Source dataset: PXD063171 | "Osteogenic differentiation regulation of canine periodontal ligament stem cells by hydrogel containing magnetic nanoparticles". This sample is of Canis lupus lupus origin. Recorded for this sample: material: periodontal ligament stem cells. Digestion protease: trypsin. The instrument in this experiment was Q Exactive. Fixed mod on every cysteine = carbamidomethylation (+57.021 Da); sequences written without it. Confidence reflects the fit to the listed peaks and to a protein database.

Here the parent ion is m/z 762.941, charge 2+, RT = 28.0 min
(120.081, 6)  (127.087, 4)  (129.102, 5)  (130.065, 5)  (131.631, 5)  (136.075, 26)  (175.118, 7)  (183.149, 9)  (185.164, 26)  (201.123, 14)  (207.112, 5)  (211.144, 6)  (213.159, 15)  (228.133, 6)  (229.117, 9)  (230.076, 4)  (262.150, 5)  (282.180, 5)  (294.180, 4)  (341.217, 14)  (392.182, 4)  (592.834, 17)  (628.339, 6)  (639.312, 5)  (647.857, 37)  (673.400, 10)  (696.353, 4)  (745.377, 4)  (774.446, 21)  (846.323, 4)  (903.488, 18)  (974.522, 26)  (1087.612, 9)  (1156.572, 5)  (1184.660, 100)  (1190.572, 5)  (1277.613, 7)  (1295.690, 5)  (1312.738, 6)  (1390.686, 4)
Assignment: IVQPLAETGLQLSR, probability 0.99
Molecular formula: C67H117N19O21 | Calculated mass: 1523.8671 Da | Matched intensity: 73% | Bonds covered: 9 of 13 | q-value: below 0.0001 | Taxon: Canis lupus
Matched peaks: 175.118: y1, 183.149: internal-PL-CO, 185.164: a2, 201.123: internal-LS, 211.144: internal-PL, 213.159: b2, 228.133: internal-VQ, 262.150: y2, 282.180: internal-PLA, 341.217: b3, 592.834: y11^2+, 647.857: y12-H2O^2+, 673.400: y6, 774.446: y7, 903.488: y8, 974.522: y9, 1087.612: y10, 1184.660: y11, 1295.690: y12-NH3